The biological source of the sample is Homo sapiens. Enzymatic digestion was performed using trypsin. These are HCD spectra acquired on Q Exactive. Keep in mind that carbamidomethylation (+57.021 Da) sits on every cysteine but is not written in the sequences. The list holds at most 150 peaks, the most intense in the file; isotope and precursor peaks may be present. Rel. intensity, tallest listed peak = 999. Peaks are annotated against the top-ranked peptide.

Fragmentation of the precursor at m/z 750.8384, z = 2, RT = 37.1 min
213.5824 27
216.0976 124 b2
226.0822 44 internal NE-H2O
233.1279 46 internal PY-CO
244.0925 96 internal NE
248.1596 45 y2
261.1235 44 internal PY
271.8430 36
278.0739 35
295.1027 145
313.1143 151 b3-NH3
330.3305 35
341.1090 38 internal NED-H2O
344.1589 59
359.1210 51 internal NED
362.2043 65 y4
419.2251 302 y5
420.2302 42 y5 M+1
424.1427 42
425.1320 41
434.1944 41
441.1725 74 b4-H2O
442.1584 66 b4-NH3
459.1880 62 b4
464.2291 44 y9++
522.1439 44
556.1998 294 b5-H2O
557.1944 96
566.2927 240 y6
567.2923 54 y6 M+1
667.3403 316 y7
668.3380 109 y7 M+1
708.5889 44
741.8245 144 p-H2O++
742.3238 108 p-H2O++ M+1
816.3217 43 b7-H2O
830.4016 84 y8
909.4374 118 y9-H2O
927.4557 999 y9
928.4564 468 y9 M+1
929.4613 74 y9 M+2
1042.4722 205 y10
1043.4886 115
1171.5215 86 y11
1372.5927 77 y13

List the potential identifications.
QSNEDPYTFGGGTK
Posterior probability: 99%
Alternatives: -

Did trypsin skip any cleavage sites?
Zero missed sites.

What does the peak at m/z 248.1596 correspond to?
m/z 248.1596 = y2; the last 2 residues (TK), charge 1+.

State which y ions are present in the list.
y2, y4, y5, y6, y7, y8, y9, y10, y11 and y13.